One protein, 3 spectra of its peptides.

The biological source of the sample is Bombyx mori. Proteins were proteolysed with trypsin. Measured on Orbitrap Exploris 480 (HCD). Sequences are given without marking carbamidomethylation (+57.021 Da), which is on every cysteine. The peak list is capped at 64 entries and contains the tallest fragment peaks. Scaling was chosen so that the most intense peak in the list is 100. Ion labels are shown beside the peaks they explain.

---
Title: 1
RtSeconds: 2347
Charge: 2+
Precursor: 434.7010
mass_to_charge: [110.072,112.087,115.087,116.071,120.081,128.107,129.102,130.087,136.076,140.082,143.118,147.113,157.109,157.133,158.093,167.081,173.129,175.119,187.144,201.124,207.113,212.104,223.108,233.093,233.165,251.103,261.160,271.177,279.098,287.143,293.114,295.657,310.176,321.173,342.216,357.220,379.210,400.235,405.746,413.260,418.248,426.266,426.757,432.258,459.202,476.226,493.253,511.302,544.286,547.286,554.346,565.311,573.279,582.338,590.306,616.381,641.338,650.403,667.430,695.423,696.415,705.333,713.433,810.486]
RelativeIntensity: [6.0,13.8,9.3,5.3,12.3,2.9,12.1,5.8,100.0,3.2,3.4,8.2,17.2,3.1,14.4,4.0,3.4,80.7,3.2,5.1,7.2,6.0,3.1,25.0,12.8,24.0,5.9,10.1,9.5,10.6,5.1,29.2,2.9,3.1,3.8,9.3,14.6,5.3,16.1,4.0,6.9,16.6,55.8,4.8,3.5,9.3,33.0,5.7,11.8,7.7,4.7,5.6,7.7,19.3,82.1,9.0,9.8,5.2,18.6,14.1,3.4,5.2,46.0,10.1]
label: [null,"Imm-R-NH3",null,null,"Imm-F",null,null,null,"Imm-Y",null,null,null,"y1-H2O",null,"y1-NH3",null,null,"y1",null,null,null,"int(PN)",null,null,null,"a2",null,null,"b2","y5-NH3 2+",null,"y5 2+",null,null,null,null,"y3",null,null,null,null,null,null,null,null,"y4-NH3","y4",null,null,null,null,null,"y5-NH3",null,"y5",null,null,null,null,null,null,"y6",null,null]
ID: YDPNGFR
P(correct): 99%

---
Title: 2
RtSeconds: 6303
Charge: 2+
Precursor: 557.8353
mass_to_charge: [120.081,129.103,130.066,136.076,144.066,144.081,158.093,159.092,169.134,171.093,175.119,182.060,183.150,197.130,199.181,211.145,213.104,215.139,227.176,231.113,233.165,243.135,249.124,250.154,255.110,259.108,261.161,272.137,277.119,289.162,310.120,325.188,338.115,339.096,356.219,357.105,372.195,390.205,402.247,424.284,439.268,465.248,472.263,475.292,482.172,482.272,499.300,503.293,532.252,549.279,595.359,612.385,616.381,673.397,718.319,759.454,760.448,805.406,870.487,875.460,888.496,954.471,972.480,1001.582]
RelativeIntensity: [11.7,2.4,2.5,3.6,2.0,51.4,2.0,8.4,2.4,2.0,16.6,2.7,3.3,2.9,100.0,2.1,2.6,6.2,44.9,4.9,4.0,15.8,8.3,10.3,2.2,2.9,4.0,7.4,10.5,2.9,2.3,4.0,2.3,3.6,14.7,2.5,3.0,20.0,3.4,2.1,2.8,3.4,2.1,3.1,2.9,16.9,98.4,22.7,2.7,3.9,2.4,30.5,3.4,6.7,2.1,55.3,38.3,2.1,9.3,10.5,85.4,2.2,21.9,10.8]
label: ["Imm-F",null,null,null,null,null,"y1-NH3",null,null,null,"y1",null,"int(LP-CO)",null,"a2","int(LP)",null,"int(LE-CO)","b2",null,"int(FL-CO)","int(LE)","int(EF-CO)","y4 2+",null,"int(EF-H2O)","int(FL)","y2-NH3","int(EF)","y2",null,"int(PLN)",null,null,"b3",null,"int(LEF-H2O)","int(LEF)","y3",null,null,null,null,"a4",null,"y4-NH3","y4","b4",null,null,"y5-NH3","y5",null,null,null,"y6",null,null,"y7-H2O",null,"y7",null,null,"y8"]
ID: LLEFLPLNR
P(correct): 99%

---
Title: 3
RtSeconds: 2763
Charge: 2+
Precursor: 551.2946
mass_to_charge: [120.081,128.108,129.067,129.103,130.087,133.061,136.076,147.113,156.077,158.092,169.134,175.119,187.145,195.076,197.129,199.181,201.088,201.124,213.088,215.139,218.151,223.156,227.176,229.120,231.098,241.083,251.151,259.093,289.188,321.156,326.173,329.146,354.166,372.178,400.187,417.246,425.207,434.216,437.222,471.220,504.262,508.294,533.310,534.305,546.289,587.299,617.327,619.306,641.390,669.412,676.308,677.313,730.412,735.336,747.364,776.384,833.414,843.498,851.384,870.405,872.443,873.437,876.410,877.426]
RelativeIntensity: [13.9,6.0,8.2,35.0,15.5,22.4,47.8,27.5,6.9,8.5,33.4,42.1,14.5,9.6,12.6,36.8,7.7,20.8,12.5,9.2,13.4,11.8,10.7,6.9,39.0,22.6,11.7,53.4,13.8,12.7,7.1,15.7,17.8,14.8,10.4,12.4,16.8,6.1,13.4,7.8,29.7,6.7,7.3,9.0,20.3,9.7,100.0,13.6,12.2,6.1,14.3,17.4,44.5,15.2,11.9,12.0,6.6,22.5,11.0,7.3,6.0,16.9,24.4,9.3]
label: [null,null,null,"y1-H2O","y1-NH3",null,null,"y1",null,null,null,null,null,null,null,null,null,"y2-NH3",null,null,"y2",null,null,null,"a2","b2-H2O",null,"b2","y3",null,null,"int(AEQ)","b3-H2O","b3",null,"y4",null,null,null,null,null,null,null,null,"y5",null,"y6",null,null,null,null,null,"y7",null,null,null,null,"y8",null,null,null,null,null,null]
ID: EELIAEQAAK
P(correct): 99%

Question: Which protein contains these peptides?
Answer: Eukaryotic initiation factor 5C (778502, A0FDQ2).

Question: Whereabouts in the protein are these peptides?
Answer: YDPNGFR (26-32), LLEFLPLNR (216-224), EELIAEQAAK (311-320).

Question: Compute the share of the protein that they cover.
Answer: 26/419 residues (6%).